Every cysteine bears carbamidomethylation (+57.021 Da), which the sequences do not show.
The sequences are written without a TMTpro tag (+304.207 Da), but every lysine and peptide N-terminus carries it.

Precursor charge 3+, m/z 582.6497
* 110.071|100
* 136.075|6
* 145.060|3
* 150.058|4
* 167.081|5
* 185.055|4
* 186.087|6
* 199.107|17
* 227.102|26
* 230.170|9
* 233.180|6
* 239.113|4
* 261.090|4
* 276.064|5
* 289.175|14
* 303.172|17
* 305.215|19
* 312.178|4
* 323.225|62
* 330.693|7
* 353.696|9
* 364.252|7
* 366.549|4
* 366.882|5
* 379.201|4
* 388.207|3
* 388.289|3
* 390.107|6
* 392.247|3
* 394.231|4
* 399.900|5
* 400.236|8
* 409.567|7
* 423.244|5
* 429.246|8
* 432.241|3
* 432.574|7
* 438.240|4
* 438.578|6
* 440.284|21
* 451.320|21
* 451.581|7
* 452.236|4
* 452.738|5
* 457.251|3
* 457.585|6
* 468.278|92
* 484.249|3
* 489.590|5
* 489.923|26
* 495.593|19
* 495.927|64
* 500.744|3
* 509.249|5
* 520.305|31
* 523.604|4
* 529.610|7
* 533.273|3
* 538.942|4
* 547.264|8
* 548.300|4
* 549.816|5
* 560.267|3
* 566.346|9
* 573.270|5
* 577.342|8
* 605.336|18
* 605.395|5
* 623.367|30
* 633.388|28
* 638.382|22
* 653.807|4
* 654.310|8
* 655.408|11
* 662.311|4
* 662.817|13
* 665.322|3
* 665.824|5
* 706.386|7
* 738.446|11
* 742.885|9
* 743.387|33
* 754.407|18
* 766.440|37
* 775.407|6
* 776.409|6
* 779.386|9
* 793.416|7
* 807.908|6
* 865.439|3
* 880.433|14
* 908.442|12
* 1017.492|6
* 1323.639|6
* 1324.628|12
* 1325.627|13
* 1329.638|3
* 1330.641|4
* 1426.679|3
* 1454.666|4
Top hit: YLGQPEMGDK - 99%
Modified residues: only the fixed ones
Formula: C65[13C]14H126N14[15N]4O23S
Monoisotopic mass: 1744.9315 Da
Error: -2.4 ppm
Intensity explained: 25%
Bonds covered: 7 of 9
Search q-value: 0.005
From protein: Mediator of RNA polymerase II transcription subunit 18 (MED18, Q9BUE0)
Residues: 87-96
Organism: Homo sapiens
Residues whose order the peaks leave open: L2-G3, P5-E6
Ion assignments: immonium Y = 136.075, tag ion = 305.215, a1 = 440.284, y1 = 451.320, b1 = 468.278, y2 = 566.346, y3 = 623.367, b3 = 638.382, a4 = 738.446, y4 = 754.407, b4 = 766.440, y5-H2O = 865.439

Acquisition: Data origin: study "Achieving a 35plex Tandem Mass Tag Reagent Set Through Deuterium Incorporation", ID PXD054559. Sample organism: Homo sapiens. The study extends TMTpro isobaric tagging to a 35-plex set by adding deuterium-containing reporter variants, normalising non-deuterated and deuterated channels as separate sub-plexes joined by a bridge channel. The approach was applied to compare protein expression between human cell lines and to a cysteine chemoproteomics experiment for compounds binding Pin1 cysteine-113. Conditions of this sample: material: cells. Proteins were proteolysed with trypsin. Which fragmentation method? HCD.